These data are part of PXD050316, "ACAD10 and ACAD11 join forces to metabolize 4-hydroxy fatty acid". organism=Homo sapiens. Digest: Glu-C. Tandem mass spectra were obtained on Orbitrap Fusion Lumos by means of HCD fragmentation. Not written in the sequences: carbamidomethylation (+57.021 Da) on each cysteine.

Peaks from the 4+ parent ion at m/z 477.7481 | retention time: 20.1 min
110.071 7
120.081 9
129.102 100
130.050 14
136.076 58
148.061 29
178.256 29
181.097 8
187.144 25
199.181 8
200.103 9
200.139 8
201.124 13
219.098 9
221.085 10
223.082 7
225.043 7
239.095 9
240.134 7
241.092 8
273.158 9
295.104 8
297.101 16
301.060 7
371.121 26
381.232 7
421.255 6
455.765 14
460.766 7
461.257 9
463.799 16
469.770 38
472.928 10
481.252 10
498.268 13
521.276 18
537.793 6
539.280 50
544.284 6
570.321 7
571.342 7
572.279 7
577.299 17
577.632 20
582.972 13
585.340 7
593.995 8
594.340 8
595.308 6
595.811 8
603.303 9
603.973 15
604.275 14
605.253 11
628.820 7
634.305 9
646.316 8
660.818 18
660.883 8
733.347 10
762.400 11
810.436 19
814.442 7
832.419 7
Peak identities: y1 +E = 148.061; y2 +A = 219.098; y6 = 634.305; y7 +K = 762.400; y9^2 +AQ = 481.252; y10^2 +I = 537.793; y11^2 +D = 595.308; y1-H2O = 130.050; imm(Y) = 136.076; y11^2 iso1 = 595.811
Leading candidate: VKAQYEDIAQKSKAEAE [high]
Molecular formula: C82H134N22O30; Mass error: -0.2 ppm; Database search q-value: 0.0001; Protein: Keratin, type II cytoskeletal 1 (KRT1, P04264); Position in protein: 354-370; Precursor neutral mass: 1906.963 Da